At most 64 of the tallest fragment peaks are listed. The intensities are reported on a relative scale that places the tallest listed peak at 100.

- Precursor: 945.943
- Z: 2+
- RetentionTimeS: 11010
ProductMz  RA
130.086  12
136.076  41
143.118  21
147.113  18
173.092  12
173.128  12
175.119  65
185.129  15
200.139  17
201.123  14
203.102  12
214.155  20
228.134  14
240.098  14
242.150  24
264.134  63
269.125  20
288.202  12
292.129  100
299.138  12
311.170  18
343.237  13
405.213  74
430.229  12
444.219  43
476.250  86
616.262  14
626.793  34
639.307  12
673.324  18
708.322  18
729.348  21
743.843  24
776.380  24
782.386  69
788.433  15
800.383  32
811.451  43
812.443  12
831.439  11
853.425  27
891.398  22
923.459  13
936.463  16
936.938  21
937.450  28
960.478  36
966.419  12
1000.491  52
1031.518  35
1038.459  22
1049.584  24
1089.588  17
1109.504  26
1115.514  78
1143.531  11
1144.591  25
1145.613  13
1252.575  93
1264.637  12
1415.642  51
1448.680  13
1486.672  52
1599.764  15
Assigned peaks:
292.129 b2
1252.575 y10
476.250 b4
1115.514 y9
405.213 b3
782.386 y6
175.119 y1
264.134 a2
1000.491 y8
1486.672 y12
1415.642 y11
136.076 imm. Y
626.793 y10++
800.383 y13++
853.425 y7
1109.504 b9
743.843 y12++
776.380 b6
891.398 b7
1038.459 b8
936.938 precursor-H2O++
708.322 y11++
185.129 IA internal
1599.764 y13
639.307 b5
Top hit: (cam)-SFIAYHDFAPYFAER
Estimated confidence: favoured, 65%
Other candidates: none found
Neutral mass: 1889.871 Da

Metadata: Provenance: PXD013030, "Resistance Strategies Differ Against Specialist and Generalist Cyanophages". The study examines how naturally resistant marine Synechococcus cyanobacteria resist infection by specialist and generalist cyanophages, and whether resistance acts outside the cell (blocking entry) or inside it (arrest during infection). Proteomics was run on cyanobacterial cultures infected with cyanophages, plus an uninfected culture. Sample details: organism: Synechococcus; treatment: cyanophage infection. The digest was prepared with trypsin. MS/MS on Q Exactive, fragmentation by HCD.